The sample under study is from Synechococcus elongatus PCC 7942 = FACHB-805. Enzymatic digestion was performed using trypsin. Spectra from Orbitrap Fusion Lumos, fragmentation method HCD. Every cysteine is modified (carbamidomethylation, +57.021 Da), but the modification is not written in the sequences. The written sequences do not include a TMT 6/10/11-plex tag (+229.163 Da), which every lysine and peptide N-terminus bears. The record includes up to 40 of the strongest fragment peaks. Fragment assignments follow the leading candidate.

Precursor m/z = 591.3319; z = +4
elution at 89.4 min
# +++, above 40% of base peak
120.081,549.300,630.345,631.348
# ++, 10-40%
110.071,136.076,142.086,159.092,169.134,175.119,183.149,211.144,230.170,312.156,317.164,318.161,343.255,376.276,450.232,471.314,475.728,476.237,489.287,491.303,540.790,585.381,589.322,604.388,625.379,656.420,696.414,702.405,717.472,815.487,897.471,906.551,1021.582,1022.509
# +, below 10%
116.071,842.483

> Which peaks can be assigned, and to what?
175.12 is y1, 625.38 is y5, 696.41 is y6, 906.55 is y8, 1021.58 is y9, 476.24 is b2, 589.32 is b3, 702.41 is b4, 815.49 is b5, 312.16 is internal-PVD, 110.07 is immonium H, 230.17 is intact tag

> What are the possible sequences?
MDILINSEPVDPLATIVHR (0.99)

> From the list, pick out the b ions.
b2, b3, b4 and b5.